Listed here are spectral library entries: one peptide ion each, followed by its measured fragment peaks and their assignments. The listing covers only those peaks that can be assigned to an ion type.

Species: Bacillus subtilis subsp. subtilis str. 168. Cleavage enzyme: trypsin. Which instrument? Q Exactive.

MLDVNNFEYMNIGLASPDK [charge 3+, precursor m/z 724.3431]
914.491 [26] (y9)
687.369 [100] (y7)
517.260 [20] (y5)
446.225 [50] (y4)
360.156 [11] (b3)
359.194 [76] (y3)
341.183 [8] (y3-H2O)
262.143 [10] (y2)
246.092 [21] (internal MN)
245.132 [9] (b2)
242.152 [16] (internal GLA)
217.137 [33] (a2)
147.113 [17] (y1)
136.076 [68] (immonium Y)
129.103 [18] (y1-H2O)
120.081 [68] (immonium F)
104.053 [41] (immonium M)
Certainty: very strong, 99%